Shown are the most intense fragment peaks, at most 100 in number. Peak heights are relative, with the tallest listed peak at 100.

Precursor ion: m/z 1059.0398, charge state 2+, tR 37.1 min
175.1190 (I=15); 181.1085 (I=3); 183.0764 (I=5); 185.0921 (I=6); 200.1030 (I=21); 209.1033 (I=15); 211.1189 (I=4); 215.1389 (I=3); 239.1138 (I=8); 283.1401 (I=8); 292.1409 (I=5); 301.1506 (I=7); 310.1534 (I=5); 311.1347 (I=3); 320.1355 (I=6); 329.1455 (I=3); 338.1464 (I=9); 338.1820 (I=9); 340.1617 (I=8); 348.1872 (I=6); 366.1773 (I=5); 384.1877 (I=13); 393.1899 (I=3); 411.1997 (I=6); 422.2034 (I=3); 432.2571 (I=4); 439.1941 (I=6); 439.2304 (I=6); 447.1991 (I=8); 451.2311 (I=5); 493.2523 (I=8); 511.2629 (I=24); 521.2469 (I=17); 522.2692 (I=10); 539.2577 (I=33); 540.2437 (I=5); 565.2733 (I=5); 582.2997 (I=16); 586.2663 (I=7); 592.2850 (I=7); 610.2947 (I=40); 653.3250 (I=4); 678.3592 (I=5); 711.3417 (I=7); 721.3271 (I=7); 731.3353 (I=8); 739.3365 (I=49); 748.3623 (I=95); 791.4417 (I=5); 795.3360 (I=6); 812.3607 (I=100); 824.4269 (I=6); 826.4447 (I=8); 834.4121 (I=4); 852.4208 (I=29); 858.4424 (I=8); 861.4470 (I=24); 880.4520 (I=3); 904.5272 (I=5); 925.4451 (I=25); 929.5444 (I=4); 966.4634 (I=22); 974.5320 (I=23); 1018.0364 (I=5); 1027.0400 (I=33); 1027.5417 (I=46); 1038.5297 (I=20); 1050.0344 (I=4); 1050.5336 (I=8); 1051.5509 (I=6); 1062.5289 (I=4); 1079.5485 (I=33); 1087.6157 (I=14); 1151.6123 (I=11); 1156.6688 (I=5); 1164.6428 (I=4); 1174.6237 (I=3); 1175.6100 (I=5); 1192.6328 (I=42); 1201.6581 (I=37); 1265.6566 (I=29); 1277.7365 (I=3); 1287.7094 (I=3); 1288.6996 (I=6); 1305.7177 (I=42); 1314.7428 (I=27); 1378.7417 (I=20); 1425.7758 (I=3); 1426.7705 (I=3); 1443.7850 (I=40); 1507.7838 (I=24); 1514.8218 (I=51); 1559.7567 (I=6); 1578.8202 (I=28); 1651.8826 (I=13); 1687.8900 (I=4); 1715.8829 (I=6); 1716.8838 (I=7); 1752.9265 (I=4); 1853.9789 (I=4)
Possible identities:
1. AQTTHAEINLLIPEM[+15.9949]TYR (very high)
Mods: oxidation on M15 | Chemical formula: C92H149N25O30S | Monoisotopic mass: 2116.0623 Da | Share of listed intensity explained: 91% | Bond coverage: 15 of 17 | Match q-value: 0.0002 | Protein: YvlB/LiaX N-terminal domain-containing protein (Cthe_2130, A3DHA6) | Protein's organism: Acetivibrio thermocellus | Measured neutral mass: 2116.065 Da | Residues whose order the peaks leave open: A1-Q2, P13-E14
Labelled peaks:
| m/z | ion |
|---|---|
| 175.12 | y1 |
| 181.11 | HA-CO internal |
| 183.08 | b2-NH3 |
| 200.10 | b2 |
| 209.10 | HA internal |
| 211.12 | TH-CO internal |
| 239.11 | TH internal |
| 283.14 | b3-H2O |
| 292.14 | THA-H2O internal |
| 301.15 | b3 |
| 310.15 | THA internal |
| 320.14 | HAE-H2O internal |
| 338.15 | HAE internal |
| 338.18 | y2 |
| 340.16 | TTH internal |
| 384.19 | b4-H2O |
| 411.20 | TTHA internal |
| 422.20 | y3-NH3 |
| 439.19 | THAE internal |
| 439.23 | y3 |
| 451.23 | HAEI internal |
| 511.26 | a5 |
| 521.25 | b5-H2O |
| 522.27 | y4-CH4SO |
| 539.26 | b5 |
| 582.30 | a6 |
| 586.27 | y4 |
| 592.29 | b6-H2O |
| 610.29 | b6 |
| 711.34 | a7 |
| 721.33 | b7-H2O |
| 739.34 | b7 |
| 748.36 | y6-CH4SO |
| 795.34 | y6-NH3 |
| 812.36 | y6 |
| 824.43 | a8 |
| 826.44 | y14-CH4SO++ |
| 834.41 | b8-H2O |
| 852.42 | b8 |
| 858.44 | y14++ |
| 861.45 | y7-CH4SO |
| 925.45 | y7 |
| 966.46 | b9 |
| 974.53 | y8-CH4SO |
| 1027.04 | parent-CH4SO++ |
| 1027.54 | parent-CH4SO++ isotope |
| 1038.53 | y8 |
| 1050.03 | parent-H2O++ |
| 1050.53 | parent-NH3++ |
| 1051.55 | a10 |
| 1062.53 | b10-NH3 |
| 1079.55 | b10 |
| 1087.62 | y9-CH4SO |
| 1151.61 | y9 |
| 1164.64 | a11 |
| 1174.62 | b11-H2O |
| 1175.61 | b11-NH3 |
| 1192.63 | b11 |
| 1201.66 | y10-CH4SO |
| 1265.66 | y10 |
| 1287.71 | b12-H2O |
| 1288.70 | b12-NH3 |
| 1305.72 | b12 |
| 1314.74 | y11-CH4SO |
| 1378.74 | y11 |
| 1443.79 | y12-CH4SO |
| 1507.78 | y12 |
| 1514.82 | y13-CH4SO |
| 1578.82 | y13 |
| 1651.88 | y14-CH4SO |
| 1715.88 | y14 |
| 1716.88 | y14 isotope |
| 1752.93 | y15-CH4SO |
| 1853.98 | y16-CH4SO |

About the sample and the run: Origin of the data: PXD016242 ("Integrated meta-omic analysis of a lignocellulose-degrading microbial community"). Cells separated from substrate by centrifugation, bead-beating lysis, SDS-PAGE with each lane cut into 16 slices, in-gel trypsin digestion, C18 desalting; nanoLC-MS/MS on Q Exactive, 90 min gradient, data-dependent top-10, label-free quantification. Conditions of this sample: organism: SEM1b microbial consortium (Ruminiclostridium thermocellum, Coprothermobacter proteolyticus, Methanothermobacter thermautotrophicus and others); material: cells from culture; medium: spruce cellulose medium; time: 23 h. Proteolysis: trypsin. Instrument = Q Exactive; fragmentation = HCD.